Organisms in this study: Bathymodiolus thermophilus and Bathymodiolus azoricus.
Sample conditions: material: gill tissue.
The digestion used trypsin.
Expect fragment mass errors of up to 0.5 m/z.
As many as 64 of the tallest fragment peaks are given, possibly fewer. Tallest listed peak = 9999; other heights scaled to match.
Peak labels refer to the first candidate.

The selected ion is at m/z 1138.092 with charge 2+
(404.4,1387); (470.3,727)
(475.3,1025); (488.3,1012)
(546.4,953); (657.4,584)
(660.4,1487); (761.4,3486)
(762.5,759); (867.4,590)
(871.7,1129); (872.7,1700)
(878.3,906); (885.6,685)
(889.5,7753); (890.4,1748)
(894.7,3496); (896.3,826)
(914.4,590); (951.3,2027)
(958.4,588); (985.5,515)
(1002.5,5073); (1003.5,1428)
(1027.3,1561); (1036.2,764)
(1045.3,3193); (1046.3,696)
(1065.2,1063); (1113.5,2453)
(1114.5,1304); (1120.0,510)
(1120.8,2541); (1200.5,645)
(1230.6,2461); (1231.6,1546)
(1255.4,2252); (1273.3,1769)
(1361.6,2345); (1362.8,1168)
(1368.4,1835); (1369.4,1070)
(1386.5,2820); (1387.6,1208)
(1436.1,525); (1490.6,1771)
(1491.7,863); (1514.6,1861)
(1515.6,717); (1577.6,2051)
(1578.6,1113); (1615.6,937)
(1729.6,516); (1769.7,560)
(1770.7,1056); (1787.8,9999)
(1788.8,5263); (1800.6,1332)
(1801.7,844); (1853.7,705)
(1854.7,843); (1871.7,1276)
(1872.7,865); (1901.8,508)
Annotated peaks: y4 at 404.4; b5-H2O at 470.3; y5 at 475.3; b5 at 488.3; y6 at 546.4; y7 at 660.4; y8 at 761.4; y8 13C at 762.5; y9 at 889.5; y9 13C at 890.4; y17++ at 894.7; b9-H2O at 896.3; b9 at 914.4; y18++ at 951.3; y10-NH3 at 985.5; y10 at 1002.5; y10 13C at 1003.5; b10-H2O at 1027.3; b10 at 1045.3; b10 13C at 1046.3; y11-H2O at 1113.5; y11-H2O 13C at 1114.5; y12 at 1230.6; y12 13C at 1231.6; b12-H2O at 1255.4; b12 at 1273.3; y13 at 1361.6; b13 at 1386.5; b13 13C at 1387.6; y14 at 1490.6; y14 13C at 1491.7; b14 at 1514.6; b14 13C at 1515.6; y15 at 1577.6; y15 13C at 1578.6; b15 at 1615.6; b16 at 1729.6; y17-H2O at 1769.7; y17-NH3 at 1770.7; y17 at 1787.8; y17 13C at 1788.8; b17 at 1800.6; b17 13C at 1801.7; b18-H2O at 1853.7; b18 at 1871.7; b18 13C at 1872.7
Top candidate: SVGMLPLSEMVEIQTNAAGVTK 99%
Mods: none
Molecular formula: C97H167N25O33S2
Matched intensity: 84%
Bonds covered: 13 of 21
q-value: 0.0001